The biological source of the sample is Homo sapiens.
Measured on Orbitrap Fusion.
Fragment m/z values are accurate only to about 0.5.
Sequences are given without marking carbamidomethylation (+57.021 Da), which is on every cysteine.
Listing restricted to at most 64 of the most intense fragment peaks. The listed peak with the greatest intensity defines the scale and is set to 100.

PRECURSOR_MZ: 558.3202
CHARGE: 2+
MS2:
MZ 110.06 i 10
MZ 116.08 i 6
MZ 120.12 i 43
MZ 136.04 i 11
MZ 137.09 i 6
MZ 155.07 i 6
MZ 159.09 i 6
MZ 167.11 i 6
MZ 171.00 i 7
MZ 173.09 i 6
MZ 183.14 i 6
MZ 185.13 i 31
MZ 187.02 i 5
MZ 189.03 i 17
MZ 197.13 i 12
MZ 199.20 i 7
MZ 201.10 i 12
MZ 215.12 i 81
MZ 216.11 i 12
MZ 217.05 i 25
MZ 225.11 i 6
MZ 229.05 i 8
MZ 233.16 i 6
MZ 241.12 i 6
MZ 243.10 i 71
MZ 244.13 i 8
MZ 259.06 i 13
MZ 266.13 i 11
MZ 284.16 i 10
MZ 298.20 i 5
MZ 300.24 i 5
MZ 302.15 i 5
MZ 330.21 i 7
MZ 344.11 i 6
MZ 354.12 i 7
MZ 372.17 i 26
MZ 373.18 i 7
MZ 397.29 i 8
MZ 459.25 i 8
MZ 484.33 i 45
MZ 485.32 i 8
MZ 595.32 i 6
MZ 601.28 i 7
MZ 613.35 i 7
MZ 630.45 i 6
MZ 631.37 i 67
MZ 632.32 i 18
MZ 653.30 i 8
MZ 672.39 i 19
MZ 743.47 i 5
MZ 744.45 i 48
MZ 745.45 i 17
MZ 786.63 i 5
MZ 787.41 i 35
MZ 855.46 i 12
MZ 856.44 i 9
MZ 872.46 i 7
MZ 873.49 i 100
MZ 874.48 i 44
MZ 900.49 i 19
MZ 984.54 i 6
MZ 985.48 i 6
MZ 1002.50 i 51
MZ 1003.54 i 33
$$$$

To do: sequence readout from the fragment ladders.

The precursor at m/z 558.3202, charge 2+, has a neutral mass of 1114.626 Da.

The y-ion series, read from the C-terminus, with a start of 19.018 (water plus a proton):
y(n) 185.13: +166.11 = unidentified residues
y(n) 284.16: +99.03 = V
y(n) 397.29: +113.13 = L/I
y(n) 484.33: +87.04 = S
y(n) 631.37: +147.04 = F
y(n) 744.45: +113.08 = L/I
y(n) 873.49: +129.04 = E
y(n) 1002.50: +129.01 = E
Interval from the last y ion to the full peptide (MH+): 113.13 = L/I

b-ion series, N-terminus onward, starting at 1.007 (a proton):
b2 243.10: +242.09 = a mass that would fit E + L/I, or K/Q + N
b3 372.17: +129.07 = E
b5 632.32: +260.15 = a mass that would fit E + M, or F + L/I, or L/I + M(+15.99), or P + Y

From these steps alone: LEELFSLV[gap 166.11]. Any L could be I.

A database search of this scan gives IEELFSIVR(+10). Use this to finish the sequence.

166.11: R(+10), 166.109 by calculation
The whole peptide comes to 1114.626 Da, against 1114.626 measured.

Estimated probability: 0.99
Fragment matches: F immonium (120.12); y1-H2O (167.11); y1 (185.13); a2 (215.12); b2-H2O (225.11); b2 (243.10); y2-H2O (266.13); y2 (284.16); a3 (344.11); b3-H2O (354.12); b3 (372.17); b3 isotope (373.18); y3 (397.29); y4 (484.33); y5-H2O (613.35); y5 (631.37); b5 (632.32); y6 (744.45); y6 isotope (745.45); y7-H2O (855.46); y7 (873.49); y7 isotope (874.48); y8-H2O (984.54); y8 (1002.50); y8 isotope (1003.54)